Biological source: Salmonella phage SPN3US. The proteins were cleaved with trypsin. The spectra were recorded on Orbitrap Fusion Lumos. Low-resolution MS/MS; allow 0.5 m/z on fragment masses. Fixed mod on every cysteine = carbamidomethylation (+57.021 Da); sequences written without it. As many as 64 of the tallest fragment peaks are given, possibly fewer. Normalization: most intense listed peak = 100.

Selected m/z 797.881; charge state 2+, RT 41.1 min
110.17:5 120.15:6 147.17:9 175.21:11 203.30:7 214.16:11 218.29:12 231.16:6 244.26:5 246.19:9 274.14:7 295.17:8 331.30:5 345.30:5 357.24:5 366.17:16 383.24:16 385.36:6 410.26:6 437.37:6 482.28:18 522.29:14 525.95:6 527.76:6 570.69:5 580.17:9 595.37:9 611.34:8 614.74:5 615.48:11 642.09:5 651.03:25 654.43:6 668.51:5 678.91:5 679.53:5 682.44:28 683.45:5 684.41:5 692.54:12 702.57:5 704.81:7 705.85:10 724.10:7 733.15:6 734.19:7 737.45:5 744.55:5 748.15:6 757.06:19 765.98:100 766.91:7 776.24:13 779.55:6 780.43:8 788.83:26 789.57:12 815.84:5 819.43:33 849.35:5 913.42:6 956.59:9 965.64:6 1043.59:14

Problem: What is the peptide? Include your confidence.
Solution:
#1 FM(ox)AADSHHSIVHAR 99%

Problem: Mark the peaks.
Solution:
110.17	immonium H
175.21	y1
246.19	y2
295.17	b2
366.17	b3
383.24	y3
410.26	y7++
482.28	y4
522.29	y9++
595.37	y5
611.34	a6
615.48	y11++
651.03	y12++
682.44	y6
683.45	y6 isotope
776.24	b7
788.83	precursor-H2O++
819.43	y7
913.42	b8
956.59	y8
1043.59	y9

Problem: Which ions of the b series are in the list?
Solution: b2, b3, b7 and b8.

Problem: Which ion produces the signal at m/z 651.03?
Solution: The signal at m/z 651.03 corresponds to y12++, namely the last 12 residues (AADSHHSIVHAR), charge 2+.

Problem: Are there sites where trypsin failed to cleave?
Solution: No.

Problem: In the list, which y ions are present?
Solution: y1, y2, y3, y4, y5, y6, y7, y8, y9, y11 and y12.